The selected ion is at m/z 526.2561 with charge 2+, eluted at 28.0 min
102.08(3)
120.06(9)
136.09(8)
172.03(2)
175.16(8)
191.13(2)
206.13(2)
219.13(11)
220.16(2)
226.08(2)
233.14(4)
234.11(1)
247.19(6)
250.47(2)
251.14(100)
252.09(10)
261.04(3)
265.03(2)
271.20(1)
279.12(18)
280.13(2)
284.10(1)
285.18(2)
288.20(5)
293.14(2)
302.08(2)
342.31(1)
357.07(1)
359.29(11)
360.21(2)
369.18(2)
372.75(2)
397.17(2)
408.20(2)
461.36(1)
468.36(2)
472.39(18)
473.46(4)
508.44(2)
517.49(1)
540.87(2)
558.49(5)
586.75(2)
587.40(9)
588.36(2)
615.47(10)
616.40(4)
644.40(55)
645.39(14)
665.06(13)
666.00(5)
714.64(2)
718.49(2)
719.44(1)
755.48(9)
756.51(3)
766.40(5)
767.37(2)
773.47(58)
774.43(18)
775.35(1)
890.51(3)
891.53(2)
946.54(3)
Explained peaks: [(175.16, "y1 +R"), (288.20, "y2 +I"), (359.29, "y3 +A"), (472.39, "y4 +L"), (587.40, "y5 +D"), (644.40, "y6 +G"), (773.47, "y7 +E"), (279.12, "b2 +DY"), (408.20, "b3 +E"), (755.48, "y7-H2O"), (261.04, "b2-H2O"), (251.14, "a2"), (136.09, "immonium Y"), (360.21, "y3 13C"), (473.46, "y4 13C"), (588.36, "y5 13C"), (645.39, "y6 13C"), (774.43, "y7 13C")]
Top hit: DYEGDLAIR
Probability correct: 99%
PTMs: none | Elemental formula: C45H70N12O17 | Mass error: -0.5 ppm | Matched intensity: 71% | Protein match: Extracellular solute-binding protein family 1 (Ccel_2997, B8I8V9) | Taxon: Ruminiclostridium cellulolyticum | Measured neutral mass: 1050.498 Da

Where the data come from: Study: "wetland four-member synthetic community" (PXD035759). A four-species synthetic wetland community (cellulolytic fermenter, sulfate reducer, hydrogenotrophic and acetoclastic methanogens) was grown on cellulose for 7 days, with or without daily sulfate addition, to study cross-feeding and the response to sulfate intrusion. Recorded for this sample: organism: Ruminiclostridium cellulolyticum + Desulfovibrio vulgaris + Methanospirillum hungatei + Methanosaeta concilii; strain: H10 + Hildenborough + JF-1 + GP6; material: cells (quad-culture cell pellet); medium: modified VM medium with 10 g/L cellulose. The sample was digested using trypsin. Instrument = LTQ Orbitrap Elite; fragmentation = HCD. Fragment tolerance: 0.5 m/z.